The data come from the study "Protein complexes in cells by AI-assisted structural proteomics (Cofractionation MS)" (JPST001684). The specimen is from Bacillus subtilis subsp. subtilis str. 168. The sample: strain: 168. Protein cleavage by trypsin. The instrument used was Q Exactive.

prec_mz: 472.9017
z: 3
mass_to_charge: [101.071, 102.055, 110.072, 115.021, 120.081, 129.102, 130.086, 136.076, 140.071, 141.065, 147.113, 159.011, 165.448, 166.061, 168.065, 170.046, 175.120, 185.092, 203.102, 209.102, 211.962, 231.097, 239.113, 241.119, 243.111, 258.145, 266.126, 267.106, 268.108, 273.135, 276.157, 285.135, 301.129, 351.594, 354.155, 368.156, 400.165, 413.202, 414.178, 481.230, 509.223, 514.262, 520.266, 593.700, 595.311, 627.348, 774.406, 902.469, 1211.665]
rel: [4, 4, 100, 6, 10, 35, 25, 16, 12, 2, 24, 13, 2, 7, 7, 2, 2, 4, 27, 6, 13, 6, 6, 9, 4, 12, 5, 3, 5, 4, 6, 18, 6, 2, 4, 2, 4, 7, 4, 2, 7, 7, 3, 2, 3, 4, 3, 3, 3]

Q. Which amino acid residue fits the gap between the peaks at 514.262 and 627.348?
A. The gap comes to 113.086. The residue that fits is leucine or isoleucine (L/I), residue mass 113.084.

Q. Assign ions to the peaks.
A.
147.11,y_1 +K
276.16,y_2 +E
514.26,y_4 +TH
627.35,y_5 +I
774.41,y_6 +F
902.47,y_7 +Q
520.27,y_8 2+ +H
231.10,b_2 +TE
129.10,y_1-H2O
130.09,y_1-NH3
258.15,y_2-H2O
203.10,a_2
239.11,int TH
266.13,int HQ
267.11,int HE
285.14,int FH
368.16,int THE
414.18,int EFH
101.07,Imm-Q
102.06,Imm-E
110.07,Imm-H
120.08,Imm-F

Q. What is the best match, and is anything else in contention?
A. TEFHQFITHEK (prob. 0.99)

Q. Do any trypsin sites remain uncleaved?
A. Missed cleavages: none.

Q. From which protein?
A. Uncharacterized EAL-domain containing protein YkuI (ykuI, O35014), residues 252 to 262.

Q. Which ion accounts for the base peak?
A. m/z 110.072 corresponds to Imm-H, i.e. the immonium ion of histidine.